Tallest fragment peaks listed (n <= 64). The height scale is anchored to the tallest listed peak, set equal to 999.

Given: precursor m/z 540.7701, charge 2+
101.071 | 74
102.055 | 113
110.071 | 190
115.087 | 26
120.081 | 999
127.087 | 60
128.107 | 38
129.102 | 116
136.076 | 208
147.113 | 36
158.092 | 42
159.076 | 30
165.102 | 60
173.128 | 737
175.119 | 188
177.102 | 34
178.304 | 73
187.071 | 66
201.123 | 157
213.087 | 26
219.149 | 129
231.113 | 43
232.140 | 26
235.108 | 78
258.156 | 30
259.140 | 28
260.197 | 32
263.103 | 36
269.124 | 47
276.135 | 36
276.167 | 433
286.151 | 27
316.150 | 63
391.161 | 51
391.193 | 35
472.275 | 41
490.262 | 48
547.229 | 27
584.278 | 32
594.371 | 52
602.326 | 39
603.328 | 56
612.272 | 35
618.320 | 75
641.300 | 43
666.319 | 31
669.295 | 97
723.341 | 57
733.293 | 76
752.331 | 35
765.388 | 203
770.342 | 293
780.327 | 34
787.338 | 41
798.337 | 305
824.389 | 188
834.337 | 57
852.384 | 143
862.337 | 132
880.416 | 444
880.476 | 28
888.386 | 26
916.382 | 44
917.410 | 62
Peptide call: TVDFQVDTR
Reliability: firm, 99%
PTMs: none
Elemental formula: C46H73N13O17
Intensity explained: 53%
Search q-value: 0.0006
Labelled peaks: 120.081 -> F immonium; 173.128 -> a2; 880.416 -> y7; 276.167 -> y2; 765.388 -> y6; 175.119 -> y1; 201.123 -> b2; 235.108 -> int. DF-CO; 618.320 -> y5; 101.071 -> Q immonium; 316.150 -> b3; 391.161 -> int. DFQ; 490.262 -> y4; 158.092 -> y1-NH3; 276.135 -> int. FQ; 263.103 -> int. DF; 391.193 -> y3; 258.156 -> y2-H2O; 259.140 -> y2-NH3

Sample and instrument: Species sampled: Scylla paramamosain. Protease: trypsin. Data were collected with HCD fragmentation on Orbitrap Fusion Lumos.